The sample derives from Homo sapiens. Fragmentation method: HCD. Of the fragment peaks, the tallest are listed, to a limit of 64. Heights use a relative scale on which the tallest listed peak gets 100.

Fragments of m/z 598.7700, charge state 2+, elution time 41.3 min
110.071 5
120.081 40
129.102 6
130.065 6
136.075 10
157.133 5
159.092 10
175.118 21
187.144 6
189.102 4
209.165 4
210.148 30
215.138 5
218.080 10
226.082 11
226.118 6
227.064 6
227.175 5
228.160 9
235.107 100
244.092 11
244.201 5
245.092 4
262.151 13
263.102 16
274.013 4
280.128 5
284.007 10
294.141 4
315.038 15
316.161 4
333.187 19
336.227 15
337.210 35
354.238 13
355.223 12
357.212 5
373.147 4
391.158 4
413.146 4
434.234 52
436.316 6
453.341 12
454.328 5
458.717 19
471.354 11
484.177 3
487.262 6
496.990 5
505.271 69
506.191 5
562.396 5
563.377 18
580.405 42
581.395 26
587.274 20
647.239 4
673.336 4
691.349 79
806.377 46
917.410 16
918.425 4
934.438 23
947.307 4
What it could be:
- N[+0.9840]FQDWATASR (very high)
Modified residues: deamidation on N1
Precursor mass error: -0.3 ppm
Intensity explained: 57%
Backbone bonds with an ion: 8 of 9
Source protein: Corticosteroid-binding globulin (SERPINA6, P08185)
Species: Homo sapiens
Residues the ladder does not order: N1-F2
Annotation: 175.118 y1, 262.151 y2, 333.187 y3, 434.234 y4, 505.271 y5, 691.349 y6, 806.377 y7, 934.438 y8, 263.102 b2, 391.158 b3, 506.191 b4, 316.161 y3-NH3, 487.262 y5-H2O, 673.336 y6-H2O, 917.410 y8-NH3, 458.717 y8-H2O 2+, 245.092 b2-H2O, 373.147 b3-H2O, 235.107 a2, 244.092 internal-QD, 120.081 imm. F, 159.092 imm. W